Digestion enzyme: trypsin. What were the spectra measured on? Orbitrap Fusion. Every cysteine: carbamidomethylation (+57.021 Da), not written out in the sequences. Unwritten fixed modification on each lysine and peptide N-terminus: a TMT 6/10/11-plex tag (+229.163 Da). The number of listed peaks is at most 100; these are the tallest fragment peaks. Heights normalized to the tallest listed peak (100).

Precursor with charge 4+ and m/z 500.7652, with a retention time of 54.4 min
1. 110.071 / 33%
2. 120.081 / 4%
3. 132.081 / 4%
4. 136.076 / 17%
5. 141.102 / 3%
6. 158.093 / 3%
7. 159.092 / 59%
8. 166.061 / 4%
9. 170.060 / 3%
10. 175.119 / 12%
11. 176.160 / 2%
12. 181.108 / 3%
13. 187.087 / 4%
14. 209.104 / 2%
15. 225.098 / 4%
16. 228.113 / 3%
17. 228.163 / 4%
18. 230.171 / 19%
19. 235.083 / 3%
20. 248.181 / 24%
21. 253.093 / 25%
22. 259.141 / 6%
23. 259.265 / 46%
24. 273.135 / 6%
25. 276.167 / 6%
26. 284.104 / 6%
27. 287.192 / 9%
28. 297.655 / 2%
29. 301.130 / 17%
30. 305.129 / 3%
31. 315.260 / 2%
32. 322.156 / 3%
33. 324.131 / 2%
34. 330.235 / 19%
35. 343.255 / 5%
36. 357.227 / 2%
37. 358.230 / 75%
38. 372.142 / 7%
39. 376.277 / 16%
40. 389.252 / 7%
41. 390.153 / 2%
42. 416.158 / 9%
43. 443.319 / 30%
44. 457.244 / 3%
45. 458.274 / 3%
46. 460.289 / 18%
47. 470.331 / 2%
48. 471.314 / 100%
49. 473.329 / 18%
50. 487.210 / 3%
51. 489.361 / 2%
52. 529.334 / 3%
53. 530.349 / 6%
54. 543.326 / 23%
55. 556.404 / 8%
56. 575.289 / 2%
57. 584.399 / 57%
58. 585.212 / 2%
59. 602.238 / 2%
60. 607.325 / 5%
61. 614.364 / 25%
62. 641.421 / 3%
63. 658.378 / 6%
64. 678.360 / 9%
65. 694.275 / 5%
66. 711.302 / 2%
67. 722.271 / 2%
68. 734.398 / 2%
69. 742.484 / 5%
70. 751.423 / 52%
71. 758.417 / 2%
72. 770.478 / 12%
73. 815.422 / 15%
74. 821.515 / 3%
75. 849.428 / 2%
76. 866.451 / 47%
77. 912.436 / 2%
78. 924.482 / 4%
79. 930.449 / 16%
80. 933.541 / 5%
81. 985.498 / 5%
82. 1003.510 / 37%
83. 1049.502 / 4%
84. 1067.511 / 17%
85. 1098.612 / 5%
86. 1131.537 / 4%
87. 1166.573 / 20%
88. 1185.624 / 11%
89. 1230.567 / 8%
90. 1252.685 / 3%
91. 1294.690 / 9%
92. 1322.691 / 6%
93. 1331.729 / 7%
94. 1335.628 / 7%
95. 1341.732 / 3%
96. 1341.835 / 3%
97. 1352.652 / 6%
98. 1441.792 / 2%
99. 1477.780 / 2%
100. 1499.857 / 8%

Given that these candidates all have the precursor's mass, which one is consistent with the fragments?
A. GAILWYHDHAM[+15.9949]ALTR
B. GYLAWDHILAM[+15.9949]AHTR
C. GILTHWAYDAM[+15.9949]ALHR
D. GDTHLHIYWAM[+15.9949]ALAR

It is A, GAILWYHDHAM[+15.9949]ALTR. Matched b and y ions per candidate: 18 for A, 5 for B, 2 for C and 2 for D.

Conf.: almost certain, 99%
Explained peaks: [(175.12, "y1"), (276.17, "y2"), (389.25, "y3"), (460.29, "y4"), (607.33, "y5"), (678.36, "y6"), (815.42, "y7"), (930.45, "y8"), (1067.51, "y9"), (1230.57, "y10"), (287.19, "b1"), (358.23, "b2"), (471.31, "b3"), (584.40, "b4"), (770.48, "b5"), (933.54, "b6"), (1185.62, "b8"), (1322.69, "b9"), (158.09, "y1-NH3"), (259.14, "y2-NH3"), (543.33, "y5-CH4SO"), (614.36, "y6-CH4SO"), (751.42, "y7-CH4SO"), (866.45, "y8-CH4SO"), (912.44, "y8-H2O"), (1003.51, "y9-CH4SO"), (1049.50, "y9-H2O"), (1166.57, "y10-CH4SO"), (1352.65, "y11-CH4SO"), (330.24, "a2"), (443.32, "a3"), (556.40, "a4"), (742.48, "a5"), (1294.69, "a9"), (181.11, "internal-HA-CO"), (209.10, "internal-HA"), (225.10, "internal-HD-CO"), (253.09, "internal-HD"), (273.14, "internal-YH-CO"), (301.13, "internal-YH"), (324.13, "internal-DHA"), (390.15, "internal-HDH"), (416.16, "internal-YHD"), (487.21, "internal-WYH"), (602.24, "internal-WYHD"), (110.07, "Imm-H"), (136.08, "Imm-Y"), (159.09, "Imm-W"), (230.17, "cleaved tag")]